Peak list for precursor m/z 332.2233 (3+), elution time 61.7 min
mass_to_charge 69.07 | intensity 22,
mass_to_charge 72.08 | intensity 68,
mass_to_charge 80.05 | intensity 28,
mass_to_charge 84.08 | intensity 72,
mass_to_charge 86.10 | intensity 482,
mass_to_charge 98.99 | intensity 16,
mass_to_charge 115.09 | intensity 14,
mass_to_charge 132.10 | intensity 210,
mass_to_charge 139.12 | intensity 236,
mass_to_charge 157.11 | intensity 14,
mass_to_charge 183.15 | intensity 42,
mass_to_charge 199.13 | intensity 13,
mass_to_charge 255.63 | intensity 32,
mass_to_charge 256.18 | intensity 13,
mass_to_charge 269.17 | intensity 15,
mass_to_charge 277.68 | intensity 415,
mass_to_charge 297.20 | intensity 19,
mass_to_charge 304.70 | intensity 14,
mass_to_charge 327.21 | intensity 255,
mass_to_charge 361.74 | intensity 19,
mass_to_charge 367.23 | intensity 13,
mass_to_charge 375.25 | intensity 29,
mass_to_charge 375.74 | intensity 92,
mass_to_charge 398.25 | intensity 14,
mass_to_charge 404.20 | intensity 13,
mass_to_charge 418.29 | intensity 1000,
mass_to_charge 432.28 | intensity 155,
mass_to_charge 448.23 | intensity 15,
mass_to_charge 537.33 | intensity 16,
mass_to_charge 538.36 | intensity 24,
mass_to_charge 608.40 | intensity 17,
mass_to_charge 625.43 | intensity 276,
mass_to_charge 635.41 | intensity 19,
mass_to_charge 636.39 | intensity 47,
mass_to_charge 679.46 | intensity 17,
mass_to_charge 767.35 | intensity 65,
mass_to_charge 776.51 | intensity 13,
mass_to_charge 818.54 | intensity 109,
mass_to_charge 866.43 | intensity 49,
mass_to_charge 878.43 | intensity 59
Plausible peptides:
#1 RLAGRVPLI [98%]
Modified residues: none | Chemical formula: C45H83N15O10 | Calculated monoisotopic mass: 993.6447 Da | Precursor mass error: +3.3 ppm | Share of listed intensity explained: 45% | From protein: Uroporphyrinogen decarboxylase (UROD, P06132) | Location: 144-152
Peak identities:
mass_to_charge 69.07 | intensity 22 | ann none,
mass_to_charge 72.08 | intensity 68 | ann imm. V,
mass_to_charge 80.05 | intensity 28 | ann none,
mass_to_charge 84.08 | intensity 72 | ann none,
mass_to_charge 86.10 | intensity 482 | ann imm. L/I,
mass_to_charge 98.99 | intensity 16 | ann none,
mass_to_charge 115.09 | intensity 14 | ann none,
mass_to_charge 132.10 | intensity 210 | ann y1,
mass_to_charge 139.12 | intensity 236 | ann none,
mass_to_charge 157.11 | intensity 14 | ann none,
mass_to_charge 183.15 | intensity 42 | ann none,
mass_to_charge 199.13 | intensity 13 | ann none,
mass_to_charge 255.63 | intensity 32 | ann none,
mass_to_charge 256.18 | intensity 13 | ann internal RV,
mass_to_charge 269.17 | intensity 15 | ann b5-NH3^2,
mass_to_charge 277.68 | intensity 415 | ann b5^2,
mass_to_charge 297.20 | intensity 19 | ann none,
mass_to_charge 304.70 | intensity 14 | ann none,
mass_to_charge 327.21 | intensity 255 | ann b6^2,
mass_to_charge 361.74 | intensity 19 | ann none,
mass_to_charge 367.23 | intensity 13 | ann b7-NH3^2,
mass_to_charge 375.25 | intensity 29 | ann none,
mass_to_charge 375.74 | intensity 92 | ann b7^2,
mass_to_charge 398.25 | intensity 14 | ann b4,
mass_to_charge 404.20 | intensity 13 | ann none,
mass_to_charge 418.29 | intensity 1000 | ann none,
mass_to_charge 432.28 | intensity 155 | ann b8^2,
mass_to_charge 448.23 | intensity 15 | ann none,
mass_to_charge 537.33 | intensity 16 | ann b5-NH3,
mass_to_charge 538.36 | intensity 24 | ann none,
mass_to_charge 608.40 | intensity 17 | ann none,
mass_to_charge 625.43 | intensity 276 | ann none,
mass_to_charge 635.41 | intensity 19 | ann b6-H2O,
mass_to_charge 636.39 | intensity 47 | ann b6-NH3,
mass_to_charge 679.46 | intensity 17 | ann none,
mass_to_charge 767.35 | intensity 65 | ann none,
mass_to_charge 776.51 | intensity 13 | ann none,
mass_to_charge 818.54 | intensity 109 | ann none,
mass_to_charge 866.43 | intensity 49 | ann none,
mass_to_charge 878.43 | intensity 59 | ann none

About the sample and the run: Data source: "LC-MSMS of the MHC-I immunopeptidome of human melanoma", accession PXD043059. The sample was prepared from Homo sapiens. Recorded for this sample: extract: MHC class I immunoprecipitated peptides. Note that the peptides were measured with no protease digestion. Mass spectrometer: orbitrap.